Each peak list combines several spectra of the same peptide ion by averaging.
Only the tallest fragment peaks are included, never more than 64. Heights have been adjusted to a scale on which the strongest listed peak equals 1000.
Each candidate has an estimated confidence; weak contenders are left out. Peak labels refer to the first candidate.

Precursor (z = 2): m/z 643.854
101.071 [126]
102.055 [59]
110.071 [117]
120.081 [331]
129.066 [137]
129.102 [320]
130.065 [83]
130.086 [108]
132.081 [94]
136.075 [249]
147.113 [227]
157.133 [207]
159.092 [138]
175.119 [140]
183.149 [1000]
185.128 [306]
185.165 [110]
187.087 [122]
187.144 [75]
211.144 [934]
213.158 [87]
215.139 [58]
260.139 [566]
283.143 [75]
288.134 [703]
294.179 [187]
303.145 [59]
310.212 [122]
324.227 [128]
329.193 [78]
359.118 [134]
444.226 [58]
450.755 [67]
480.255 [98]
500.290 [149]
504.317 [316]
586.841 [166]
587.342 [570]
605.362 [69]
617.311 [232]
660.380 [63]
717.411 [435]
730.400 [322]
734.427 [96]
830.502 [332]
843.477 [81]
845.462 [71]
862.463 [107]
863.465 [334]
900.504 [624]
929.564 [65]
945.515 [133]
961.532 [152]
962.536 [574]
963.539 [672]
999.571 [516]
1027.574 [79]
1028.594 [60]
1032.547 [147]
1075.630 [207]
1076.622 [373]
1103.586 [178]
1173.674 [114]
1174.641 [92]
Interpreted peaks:
y1	175.119
y4	480.255
y5	617.311
y6	730.400
y7	843.477
y8	900.504
y8^2+	450.755
y9	999.571
y9^2+	500.290
b2	288.134
b4	444.226
a2	260.139
imm(H)	110.071
imm(F)	120.081
imm(W)	159.092
Best hit: TWVGIIHSFAR
Chance of being right: 0.99
Modifications: none
Elemental formula: C61H91N17O14
Matched intensity: 28%
Protein: RepFIB replication protein A (repB, Q57154)
Residues: 83-93
Order not fixed by the main ion series: T1-W2, S8-A10

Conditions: Organism of origin: Escherichia coli. The peptide ions were fragmented by HCD.